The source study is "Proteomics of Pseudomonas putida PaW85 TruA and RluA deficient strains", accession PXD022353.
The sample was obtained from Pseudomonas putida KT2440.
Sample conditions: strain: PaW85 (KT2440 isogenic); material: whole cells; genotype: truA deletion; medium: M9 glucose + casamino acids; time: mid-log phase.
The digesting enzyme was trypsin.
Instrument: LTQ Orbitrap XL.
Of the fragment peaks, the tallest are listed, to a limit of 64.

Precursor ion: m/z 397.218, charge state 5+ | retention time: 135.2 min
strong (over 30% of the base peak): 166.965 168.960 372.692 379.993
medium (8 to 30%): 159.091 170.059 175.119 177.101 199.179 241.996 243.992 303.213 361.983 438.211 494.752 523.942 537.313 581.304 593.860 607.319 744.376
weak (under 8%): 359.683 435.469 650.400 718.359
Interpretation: LLWARPDGEILHYDKR
Posterior probability: 90%
Other candidates: nothing close
Mods: none
Calculated mass: 1981.0534 Da
Matched intensity: 19%
Bonds covered: 5 of 15
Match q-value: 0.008
Species: Pseudomonas putida
Ion assignments: 175.119 [y1] | 303.213 [y2] | 581.304 [y4] | 718.359 [y5] | 359.683 [y5^2] | 523.942 [y13^3] | 199.179 [a2] | 159.091 [W immonium]